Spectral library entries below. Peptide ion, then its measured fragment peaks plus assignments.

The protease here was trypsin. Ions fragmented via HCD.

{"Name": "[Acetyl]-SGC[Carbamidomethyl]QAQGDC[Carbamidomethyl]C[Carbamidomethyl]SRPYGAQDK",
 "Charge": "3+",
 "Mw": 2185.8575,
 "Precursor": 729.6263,
 "msms": [[155.08, 7], [169.06, 15, "b2-H2O"], [178.06, 7], [186.08, 5], [186.09, 9, "int. QG"], [200.10, 8, "int. QA"], [201.03, 7], [204.09, 6], [204.10, 35], [218.06, 20, "int. GC[Carbamidomethyl]"], [226.12, 4], [227.74, 51], [227.75, 27], [238.08, 6], [256.09, 12], [262.14, 18, "y2"], [283.09, 5], [289.10, 11, "int. C[Carbamidomethyl]Q"], [319.11, 6, "a3"], [329.09, 8, "b3-H2O"], [346.12, 16, "int. GC[Carbamidomethyl]Q"], [347.10, 23, "b3"], [372.19, 6, "y3-H2O"], [373.17, 6, "y3-NH3"], [384.15, 6], [390.20, 5, "y3"], [417.15, 6, "int. GC[Carbamidomethyl]QA"], [439.14, 7], [457.15, 7, "b4-H2O"], [475.16, 18, "b4"], [518.26, 4, "y5"], [528.19, 5, "b5-H2O"], [545.21, 4], [546.20, 32, "b5"], [591.27, 5, "y10++"], [614.26, 6, "y16+++"], [667.60, 11, "y17+++"], [671.29, 12, "y11++"], [671.79, 15, "y11++ isotope"], [680.94, 10], [686.61, 20, "y18+++"], [686.95, 39, "y18+++ isotope"], [711.94, 5], [717.62, 10], [717.95, 21], [723.62, 14, "prec-H2O+++"], [723.96, 23, "prec-NH3+++"], [748.80, 6, "y13-NH3++"], [757.31, 100, "y13++"], [778.37, 16, "y7"], [812.33, 7, "y14-H2O++"], [812.83, 27, "y14-NH3++"], [821.34, 67, "y14++"], [839.34, 5], [839.84, 7], [856.86, 74, "y15++"], [903.86, 6], [912.37, 25, "y16-NH3++"], [920.89, 31, "y16++"], [1124.43, 5], [1252.48, 6], [1367.51, 6], [1496.57, 7], [1513.62, 6, "y13"]]}
Estimated confidence: almost certain, 99%